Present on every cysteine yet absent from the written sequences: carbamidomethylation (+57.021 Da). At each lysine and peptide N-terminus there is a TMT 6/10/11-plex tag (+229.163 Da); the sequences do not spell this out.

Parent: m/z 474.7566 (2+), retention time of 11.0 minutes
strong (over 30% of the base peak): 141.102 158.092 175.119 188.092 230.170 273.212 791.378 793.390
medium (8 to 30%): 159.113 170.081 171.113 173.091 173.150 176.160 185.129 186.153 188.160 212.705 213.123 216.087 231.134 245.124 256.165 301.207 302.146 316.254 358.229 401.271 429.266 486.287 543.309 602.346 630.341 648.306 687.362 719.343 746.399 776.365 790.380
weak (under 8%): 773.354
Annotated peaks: 175.119 -> y1 +R, 648.306 -> y8, 301.207 -> b1 +A, 358.229 -> b2 +G, 429.266 -> b3 +A, 486.287 -> b4 +G, 543.309 -> b5 +G, 630.341 -> b6 +S, 687.362 -> b7 +G, 158.092 -> y1-NH3, 245.124 -> y2-NH3, 302.146 -> y3-NH3, 273.212 -> a1, 401.271 -> a3, 602.346 -> a6, 230.170 -> whole tag
Candidate: AGAGGSGSR
Confidence: 99%
PTMs: only the fixed ones
Molecular formula: C34[13C]4H66N13[15N]O14
Explained intensity: 42%
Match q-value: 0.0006
From protein: Keratin, type I cytoskeletal 18 (Krt18, P05784)
Protein's organism: Mus musculus
Specificity: one end was not made by the enzyme

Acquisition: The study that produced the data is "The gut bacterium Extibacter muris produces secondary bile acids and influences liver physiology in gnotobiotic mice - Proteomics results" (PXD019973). The material is from Mus musculus. Conditions of this sample: material: liver. The sample was digested using trypsin. What were the spectra measured on? Q Exactive HF.